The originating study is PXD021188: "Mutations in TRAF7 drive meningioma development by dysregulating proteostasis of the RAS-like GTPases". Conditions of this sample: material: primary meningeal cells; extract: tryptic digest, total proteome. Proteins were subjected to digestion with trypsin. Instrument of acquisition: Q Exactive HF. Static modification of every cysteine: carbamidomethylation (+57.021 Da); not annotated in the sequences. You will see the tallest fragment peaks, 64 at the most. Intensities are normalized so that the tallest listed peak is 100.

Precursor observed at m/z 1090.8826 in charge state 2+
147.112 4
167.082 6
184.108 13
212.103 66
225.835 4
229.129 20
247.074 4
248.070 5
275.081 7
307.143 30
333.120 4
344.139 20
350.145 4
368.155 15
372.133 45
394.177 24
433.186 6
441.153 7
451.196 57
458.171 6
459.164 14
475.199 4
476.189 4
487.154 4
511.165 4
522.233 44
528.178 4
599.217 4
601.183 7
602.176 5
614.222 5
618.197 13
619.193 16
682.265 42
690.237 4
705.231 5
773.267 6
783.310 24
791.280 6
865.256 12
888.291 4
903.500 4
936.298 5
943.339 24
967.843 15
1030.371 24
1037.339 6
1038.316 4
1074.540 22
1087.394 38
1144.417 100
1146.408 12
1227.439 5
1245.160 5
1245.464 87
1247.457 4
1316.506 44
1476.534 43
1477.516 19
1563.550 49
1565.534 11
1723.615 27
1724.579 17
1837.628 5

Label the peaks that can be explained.
y1 +K 147.112, y2 +C 307.143, y3 +S 394.177, y4 +G 451.196, y5 +A 522.233, y6 +C 682.265, y7 +T 783.310, y8 +C 943.339, y9 +S 1030.371, y10 +G 1087.394, y11 +G 1144.417, y12 +T 1245.464, y13 +A 1316.506, y14 +C 1476.534, y15 +S 1563.550, y16 +C 1723.615, y17 +N 1837.628, y18^2+ +P 967.843, b2 +MD 247.074, b4 +PN 458.171, b5 +C 618.197, b6 +S 705.231, b7 +C 865.256, b8 +A 936.298, b9 +T 1037.339, y4-18 433.186, y12-18 1227.439, y12-18^2+ 614.222, y15-18^2+ 773.267, PN-28 internal 184.108, PN internal 212.103, CS internal 248.070, NC internal 275.081, CAT internal 333.120, PNC internal 372.133, PNCS internal 459.164, PNCSC internal 619.193, PNCSCA internal 690.237

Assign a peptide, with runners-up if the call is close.
MDPNCSCATGGSCTCAGSCK [99%]

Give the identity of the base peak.
The annotation at m/z 1144.417 is y11, which stands for the last 11 residues (GGSCTCAGSCK), charge 1+.

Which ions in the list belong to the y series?
y1, y2, y3, y4, y5, y6, y7, y8, y9, y10, y11, y12, y13, y14, y15, y16, y17 and y18.

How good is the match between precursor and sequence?
Expected m/z 1090.8833; deviation -0.6 ppm.

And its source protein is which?
Metallothionein-1E (MT1E, P04732), residues 1 to 20.